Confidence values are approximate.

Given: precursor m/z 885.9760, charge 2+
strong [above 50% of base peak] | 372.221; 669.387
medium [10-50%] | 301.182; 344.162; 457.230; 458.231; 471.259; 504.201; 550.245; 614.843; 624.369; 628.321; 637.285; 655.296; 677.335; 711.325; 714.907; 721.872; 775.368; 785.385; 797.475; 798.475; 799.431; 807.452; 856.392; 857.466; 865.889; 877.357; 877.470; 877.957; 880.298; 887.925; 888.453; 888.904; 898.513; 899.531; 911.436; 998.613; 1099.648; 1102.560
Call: ASANLSETVTKPSLPQK
Match probability: 90%
Alternative assignments: -
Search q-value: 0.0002
Observed mass: 1769.937 Da
Fragment annotation: 344.162: b4 | 372.221: y3 | 457.230: b5 | 655.296: b7-H2O | 669.387: y6 | 797.475: y7 | 856.392: b9-NH3 | 877.470: parent-NH3++ | 898.513: y8 | 1102.560: b11

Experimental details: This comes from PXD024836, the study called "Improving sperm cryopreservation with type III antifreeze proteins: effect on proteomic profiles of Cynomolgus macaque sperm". Recorded for this sample: organism: Macaca fascicularis; material: sperm. Proteolytic enzyme: trypsin. Instrument: timsTOF Pro.